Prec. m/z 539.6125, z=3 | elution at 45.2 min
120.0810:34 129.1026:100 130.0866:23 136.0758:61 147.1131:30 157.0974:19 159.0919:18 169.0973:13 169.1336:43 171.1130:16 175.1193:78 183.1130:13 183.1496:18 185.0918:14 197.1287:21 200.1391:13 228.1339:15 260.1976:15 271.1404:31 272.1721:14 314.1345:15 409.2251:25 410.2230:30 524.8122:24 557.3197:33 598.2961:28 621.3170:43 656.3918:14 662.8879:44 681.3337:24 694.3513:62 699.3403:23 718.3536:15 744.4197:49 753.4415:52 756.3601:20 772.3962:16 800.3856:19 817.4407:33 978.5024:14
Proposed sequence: RQPTDTTPVWLM(+15.99)R
Match confidence: 90%
Alternative assignments: nothing close
Modifications: oxidation on M12
Molecular formula: C70H113N21O21S
Monoisotopic mass: 1615.8141 Da
Error: +1.0 ppm
Intensity explained: 37%
Backbone bonds with an ion: 5 of 12
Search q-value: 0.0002
Source protein: Uroporphyrinogen decarboxylase (hemE, Q1D1F0)
Measured neutral mass: 1615.816 Da
Stretches of unproven order: R1-D5, P8-V9, W10-M12
Fragment matches:
mz,ion
159.0919,imm. W
175.1193,y1
314.1345,int PTD
409.2251,y6(2+)
557.3197,y4-CH4SO
598.2961,b5
621.3170,y4
656.3918,y5-CH4SO
681.3337,b6-H2O
699.3403,b6
753.4415,y6-CH4SO
772.3962,a7
800.3856,b7
817.4407,y6
978.5024,b9-H2O

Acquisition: The sample was taken from Myxococcus xanthus DK 1622. Experimental condition: strain: DK1622 derivative. Digested with trypsin. Data were collected on Q Exactive.